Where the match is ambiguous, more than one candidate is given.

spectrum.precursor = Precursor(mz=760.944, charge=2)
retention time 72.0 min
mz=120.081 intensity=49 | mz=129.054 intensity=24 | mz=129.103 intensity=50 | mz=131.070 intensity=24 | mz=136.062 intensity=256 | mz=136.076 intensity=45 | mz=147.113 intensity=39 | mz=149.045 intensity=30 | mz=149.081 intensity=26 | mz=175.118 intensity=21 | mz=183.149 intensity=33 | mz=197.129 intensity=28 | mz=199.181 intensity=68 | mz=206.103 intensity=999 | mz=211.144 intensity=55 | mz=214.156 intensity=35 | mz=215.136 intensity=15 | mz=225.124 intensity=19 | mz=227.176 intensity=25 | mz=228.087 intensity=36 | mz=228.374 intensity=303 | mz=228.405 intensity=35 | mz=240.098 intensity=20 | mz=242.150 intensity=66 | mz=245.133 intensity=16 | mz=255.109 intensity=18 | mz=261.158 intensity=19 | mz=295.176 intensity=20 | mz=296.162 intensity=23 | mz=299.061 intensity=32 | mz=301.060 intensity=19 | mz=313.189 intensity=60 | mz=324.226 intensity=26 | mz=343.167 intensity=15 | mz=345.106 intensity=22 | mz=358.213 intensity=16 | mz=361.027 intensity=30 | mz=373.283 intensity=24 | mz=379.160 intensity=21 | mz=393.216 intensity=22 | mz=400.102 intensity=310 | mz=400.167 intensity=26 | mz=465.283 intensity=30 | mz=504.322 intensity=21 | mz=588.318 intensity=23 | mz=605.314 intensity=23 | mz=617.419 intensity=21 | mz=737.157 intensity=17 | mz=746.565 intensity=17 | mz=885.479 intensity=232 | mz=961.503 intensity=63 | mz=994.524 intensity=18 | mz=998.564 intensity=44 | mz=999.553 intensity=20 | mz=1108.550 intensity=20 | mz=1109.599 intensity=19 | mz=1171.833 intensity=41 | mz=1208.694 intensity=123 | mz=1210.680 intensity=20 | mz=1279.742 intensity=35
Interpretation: QLAPLLPSLAPSSAR
ID confidence: strong
Not ruled out: none
Intensity explained: 19%
Cleavages seen: 6 of 14
Protein's organism: Homo sapiens
Residues the ladder does not order: Q1-L2, P4-L5, P7-L9, A10-A14
Annotated peaks: 175.12: y1, 588.32: y6, 885.48: y9, 998.56: y10, 1208.69: y12, 1279.74: y13, 242.15: b2, 313.19: b3, 225.12: b2-NH3, 295.18: b3-H2O, 296.16: b3-NH3, 393.22: b4-NH3, 214.16: a2
Likely co-fragmented peptide: IITHPNFNGNTLDNDIMLIK/3 at m/z 761.73, with 147.11: y1, 227.18: b2, 373.28: y3, 465.28: b4, 504.32: y4, 961.50: y8, 1108.55: b10

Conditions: Species in the dataset: Homo sapiens and Mus musculus. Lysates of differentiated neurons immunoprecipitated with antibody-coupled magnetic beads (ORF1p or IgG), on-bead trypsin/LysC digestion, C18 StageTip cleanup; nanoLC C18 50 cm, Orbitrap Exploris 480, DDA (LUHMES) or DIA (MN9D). Sample conditions: material: differentiated dopaminergic neurons. Digestion protease: trypsin. The spectra come from Orbitrap Exploris 480, and fragmentation was by HCD.